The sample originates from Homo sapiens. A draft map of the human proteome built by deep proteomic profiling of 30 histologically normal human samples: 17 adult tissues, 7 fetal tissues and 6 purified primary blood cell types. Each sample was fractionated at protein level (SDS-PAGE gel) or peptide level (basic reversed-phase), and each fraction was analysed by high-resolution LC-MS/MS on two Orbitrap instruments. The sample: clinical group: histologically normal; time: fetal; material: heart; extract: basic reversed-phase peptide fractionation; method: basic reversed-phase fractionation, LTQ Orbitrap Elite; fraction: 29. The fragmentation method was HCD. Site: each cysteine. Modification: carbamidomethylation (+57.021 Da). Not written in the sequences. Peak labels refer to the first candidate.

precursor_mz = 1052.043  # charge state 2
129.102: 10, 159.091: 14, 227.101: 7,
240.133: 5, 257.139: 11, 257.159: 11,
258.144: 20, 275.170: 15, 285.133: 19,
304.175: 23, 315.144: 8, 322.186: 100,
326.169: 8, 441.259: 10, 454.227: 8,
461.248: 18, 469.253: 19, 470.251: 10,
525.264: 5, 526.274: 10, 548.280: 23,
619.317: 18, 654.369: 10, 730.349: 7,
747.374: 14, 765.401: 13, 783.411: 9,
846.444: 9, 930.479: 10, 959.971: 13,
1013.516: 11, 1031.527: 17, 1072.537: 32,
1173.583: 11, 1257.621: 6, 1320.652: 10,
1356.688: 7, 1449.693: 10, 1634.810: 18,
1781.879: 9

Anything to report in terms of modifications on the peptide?
No modification to report.

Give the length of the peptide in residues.
It contains 18 residues.

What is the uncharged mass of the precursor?
2102.071 Da, from (m/z − 1.00728) × 2.

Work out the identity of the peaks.
y2 +QK = 275.170, y3 +W = 461.248, y4 +S = 548.280, y5 +A = 619.317, y6 +Q = 747.374, y7 +V = 846.444, y9 +PE = 1072.537, y10 +T = 1173.583, y11 +F = 1320.652, y12 +E = 1449.693, y14 +GK = 1634.810, y15 +F = 1781.879, y16++ +H = 959.971, b3 +AIH = 322.186, b4 +F = 469.253, b5 +G = 526.274, b6 +K = 654.369, b7 +E = 783.411, b8 +F = 930.479, b9 +T = 1031.527, b11 +PE = 1257.621, b12 +V = 1356.688, y1-H2O = 129.102, y2-H2O = 257.159, y2-NH3 = 258.144, y6-NH3 = 730.349, b3-H2O = 304.175, b7-H2O = 765.401, b9-H2O = 1013.516, a4 = 441.259, internal-PE = 227.101, internal-HF-CO = 257.139, internal-HF = 285.133, internal-WQ = 315.144, internal-PEV = 326.169, internal-PEVQ = 454.227, internal-HFGK = 470.251, internal-PEVQA = 525.264, immonium W = 159.091

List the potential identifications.
AIHFGKEFTPEVQASWQK (99%)

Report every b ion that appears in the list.
b3, b4, b5, b6, b7, b8, b9, b11 and b12.

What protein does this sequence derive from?
Hemoglobin subunit gamma-2 (HBG2, P69892), residues 116 to 133 (not unique: other genes encoding it, 1).

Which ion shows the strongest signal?
Assignment for m/z 322.186: b3, i.e. the first 3 residues (AIH), charge 1+.

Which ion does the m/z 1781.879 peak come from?
It is y15 at m/z 1781.879: the last 15 residues (FGKEFTPEVQASWQK), charge 1+.